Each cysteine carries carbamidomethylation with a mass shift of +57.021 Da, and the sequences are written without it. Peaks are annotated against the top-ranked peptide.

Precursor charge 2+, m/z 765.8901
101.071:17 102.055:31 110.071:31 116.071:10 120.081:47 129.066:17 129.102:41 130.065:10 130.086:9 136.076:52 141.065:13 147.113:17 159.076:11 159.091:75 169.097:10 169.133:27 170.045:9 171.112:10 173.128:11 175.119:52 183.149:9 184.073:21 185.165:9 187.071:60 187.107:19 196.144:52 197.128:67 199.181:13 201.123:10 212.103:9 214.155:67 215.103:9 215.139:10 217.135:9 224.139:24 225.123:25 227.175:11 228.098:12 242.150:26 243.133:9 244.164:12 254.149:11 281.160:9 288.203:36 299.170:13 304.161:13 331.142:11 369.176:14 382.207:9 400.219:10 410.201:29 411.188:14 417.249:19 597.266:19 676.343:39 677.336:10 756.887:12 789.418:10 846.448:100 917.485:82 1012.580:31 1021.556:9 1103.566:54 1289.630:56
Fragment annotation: none made
Peptide call: unidentified
Neutral mass: 1529.766 Da

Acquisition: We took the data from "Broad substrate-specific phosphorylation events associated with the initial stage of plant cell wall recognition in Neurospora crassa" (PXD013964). Organism(s): Neurospora crassa. The sample: strain: FGSC 2489; genotype: wild type; medium: Vogel's salts, pre-grown on 2% sucrose; treatment: glucomannodextrins; dose: 2 mM; time: 2 minute. Digestion was done with trypsin. MS/MS acquired on Q Exactive.